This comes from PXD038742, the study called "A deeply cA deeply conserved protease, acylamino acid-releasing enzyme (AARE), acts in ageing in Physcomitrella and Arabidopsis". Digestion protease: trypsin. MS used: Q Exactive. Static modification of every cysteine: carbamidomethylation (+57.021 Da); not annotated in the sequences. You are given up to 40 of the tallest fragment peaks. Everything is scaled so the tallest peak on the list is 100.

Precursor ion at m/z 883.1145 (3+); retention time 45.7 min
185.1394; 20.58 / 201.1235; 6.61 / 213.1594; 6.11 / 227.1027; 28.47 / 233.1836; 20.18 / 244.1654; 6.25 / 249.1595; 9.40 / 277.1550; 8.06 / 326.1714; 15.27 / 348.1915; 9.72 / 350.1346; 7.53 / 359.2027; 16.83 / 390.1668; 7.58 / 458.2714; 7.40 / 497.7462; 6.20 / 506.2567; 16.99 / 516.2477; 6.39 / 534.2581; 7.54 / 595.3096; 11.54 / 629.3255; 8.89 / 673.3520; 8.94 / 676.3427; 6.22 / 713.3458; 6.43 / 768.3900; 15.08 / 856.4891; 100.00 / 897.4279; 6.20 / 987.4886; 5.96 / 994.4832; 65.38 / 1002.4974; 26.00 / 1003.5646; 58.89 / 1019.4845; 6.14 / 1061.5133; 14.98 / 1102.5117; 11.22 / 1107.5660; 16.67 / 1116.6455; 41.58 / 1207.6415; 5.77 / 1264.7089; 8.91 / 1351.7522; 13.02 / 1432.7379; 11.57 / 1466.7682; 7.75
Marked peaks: 348.19 (y3), 506.26 (y5), 768.39 (y7), 897.43 (y8), 994.48 (y9), 497.75 (y9++), 1107.57 (y10), 1432.74 (y13), 277.16 (b2), 987.49 (b8), 1102.51 (b9), 595.31 (y11-NH3++), 249.16 (a2), 326.17 (DIP internal), 390.17 (PEY internal)
Best candidate: LYITYFADDIPEVLPEYVASNSK (very likely, 90%)
Calculated monoisotopic mass: 2646.3105 Da
Precursor error: +4.2 ppm
Backbone bonds with an ion: 10 of 22
Protein match: DnaJ-like protein (LOC112289656, A0A2K1JP22)
Protein positions: 8-30
Residues the ladder does not order: L1-Y2, I3-D8, P11-V13, Y17-V18, A19-S20, N21-K23
Probably co-isolated: ALLDSFLFPTTVVPSR/2 at m/z 881.99, with 359.20 (y3), 458.27 (y4), 856.49 (y8), 1003.56 (y9), 1116.65 (y10)